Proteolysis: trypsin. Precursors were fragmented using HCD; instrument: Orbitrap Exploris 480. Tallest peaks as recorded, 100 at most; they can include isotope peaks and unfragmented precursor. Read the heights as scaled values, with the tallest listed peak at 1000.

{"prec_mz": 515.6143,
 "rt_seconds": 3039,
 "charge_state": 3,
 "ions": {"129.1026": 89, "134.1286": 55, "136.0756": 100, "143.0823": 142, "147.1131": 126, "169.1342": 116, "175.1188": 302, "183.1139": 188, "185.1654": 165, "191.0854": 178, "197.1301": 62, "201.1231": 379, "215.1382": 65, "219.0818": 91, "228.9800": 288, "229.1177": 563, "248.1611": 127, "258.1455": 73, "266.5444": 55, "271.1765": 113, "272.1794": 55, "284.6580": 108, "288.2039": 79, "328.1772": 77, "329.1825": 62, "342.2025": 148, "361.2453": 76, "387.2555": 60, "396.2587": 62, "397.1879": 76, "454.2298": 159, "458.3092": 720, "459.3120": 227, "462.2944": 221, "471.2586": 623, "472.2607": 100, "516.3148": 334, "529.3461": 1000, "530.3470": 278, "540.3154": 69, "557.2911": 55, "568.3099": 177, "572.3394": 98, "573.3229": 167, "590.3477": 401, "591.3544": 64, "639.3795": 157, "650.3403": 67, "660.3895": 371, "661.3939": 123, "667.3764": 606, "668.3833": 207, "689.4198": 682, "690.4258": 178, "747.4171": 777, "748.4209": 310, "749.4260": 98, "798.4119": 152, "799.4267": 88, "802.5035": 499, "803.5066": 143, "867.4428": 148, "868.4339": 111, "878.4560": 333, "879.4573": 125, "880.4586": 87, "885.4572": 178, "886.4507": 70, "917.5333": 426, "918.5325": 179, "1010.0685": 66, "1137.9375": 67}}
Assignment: KENVPVMSMAGLIR
Confidence: 0.99
Formula: C66H117N19O19S2
Precursor mass error: -0.2 ppm
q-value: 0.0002
Neutral mass: 1543.821 Da
Residues whose order the peaks leave open: K1-E2, N3-V4, G11-L12
Marked peaks: 169.1342 [int. VP-CO]; 175.1188 [y1]; 191.0854 [int. MS-CO]; 197.1301 [int. VP]; 219.0818 [int. MS]; 258.1455 [b2]; 271.1765 [y2-NH3]; 284.6580 [b5 2+]; 288.2039 [y2]; 454.2298 [b4-NH3]; 458.3092 [y4]; 459.3120 [y4 M+1]; 471.2586 [b4]; 472.2607 [b4 M+1]; 529.3461 [y5]; 530.3470 [y5 M+1]; 540.3154 [a5]; 568.3099 [b5]; 639.3795 [a6]; 660.3895 [y6]; 661.3939 [y6 M+1]; 667.3764 [b6]; 668.3833 [b6 M+1]; 747.4171 [y7]; 748.4209 [y7 M+1]; 749.4260 [y7 M+2]; 798.4119 [b7]; 867.4428 [b8-H2O]; 868.4339 [b8-NH3]; 878.4560 [y8]; 879.4573 [y8 M+1]; 880.4586 [y8 M+2]; 885.4572 [b8]